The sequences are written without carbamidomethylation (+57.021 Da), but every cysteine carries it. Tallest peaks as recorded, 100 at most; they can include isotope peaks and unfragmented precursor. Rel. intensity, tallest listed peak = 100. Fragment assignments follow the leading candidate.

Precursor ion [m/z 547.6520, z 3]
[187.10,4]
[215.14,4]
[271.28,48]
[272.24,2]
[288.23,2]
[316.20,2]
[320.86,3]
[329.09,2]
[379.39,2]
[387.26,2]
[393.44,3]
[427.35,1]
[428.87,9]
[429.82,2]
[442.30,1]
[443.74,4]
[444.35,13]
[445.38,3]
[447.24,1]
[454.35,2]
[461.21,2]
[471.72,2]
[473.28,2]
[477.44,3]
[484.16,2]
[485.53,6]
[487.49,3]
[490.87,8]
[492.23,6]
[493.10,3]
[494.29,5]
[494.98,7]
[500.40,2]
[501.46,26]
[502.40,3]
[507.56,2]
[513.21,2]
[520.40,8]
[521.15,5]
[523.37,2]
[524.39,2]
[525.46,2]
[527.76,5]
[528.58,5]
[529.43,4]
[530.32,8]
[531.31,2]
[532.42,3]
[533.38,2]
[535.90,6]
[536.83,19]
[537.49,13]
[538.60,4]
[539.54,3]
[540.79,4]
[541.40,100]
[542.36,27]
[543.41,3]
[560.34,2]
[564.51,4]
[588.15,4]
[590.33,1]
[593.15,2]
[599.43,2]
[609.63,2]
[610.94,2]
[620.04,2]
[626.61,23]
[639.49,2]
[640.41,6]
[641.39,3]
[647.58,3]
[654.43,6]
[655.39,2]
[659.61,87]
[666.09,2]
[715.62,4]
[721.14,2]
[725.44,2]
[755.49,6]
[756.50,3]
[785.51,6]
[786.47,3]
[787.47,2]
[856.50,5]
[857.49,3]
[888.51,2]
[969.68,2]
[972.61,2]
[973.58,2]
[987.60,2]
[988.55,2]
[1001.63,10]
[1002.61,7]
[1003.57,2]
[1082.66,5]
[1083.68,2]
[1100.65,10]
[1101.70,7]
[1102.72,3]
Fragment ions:
271.28 → b5(2+) or y5(2+)
288.23 → y2
387.26 → y3
428.87 → y8(2+)
444.35 → y4
445.38 → y4+i
494.29 → y9(2+)
501.46 → b9(2+)
541.40 → y5 or b5
599.43 → b11(2+)
640.41 → y6
641.39 → y6+i
654.43 → b6
655.39 → b6+i
755.49 → y7
756.50 → y7+i
856.50 → y8
857.49 → y8+i
987.60 → y9
1001.63 → b9
1002.61 → b9+i
1100.65 → y10 or b10
Candidate sequences:
1. AEKLVLMTDVPGVLR (confidence 0.99)
Modified residues: none; Elemental formula: C73H129N19O21S; Monoisotopic mass: 1639.9331 Da; Precursor mass error: +0.6 ppm; Bonds covered: 7 of 14; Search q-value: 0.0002; Organism: Chlamydomonas reinhardtii; Observed mass: 1639.934 Da

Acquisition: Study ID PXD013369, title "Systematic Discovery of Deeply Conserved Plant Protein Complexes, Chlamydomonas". The biological source of the sample is Chlamydomonas reinhardtii. Sample conditions: run type: fraction series; strain: UTEX 2337 (cell wall-less); material: whole cells; extract: nuclear extract (CelLytic PN kit); method: size exclusion fractionation (BioSep-SEC-s4000), Orbitrap Fusion; fraction: 27. The peptides come from proteins digested with trypsin. Expect fragment mass errors of up to 0.5 m/z.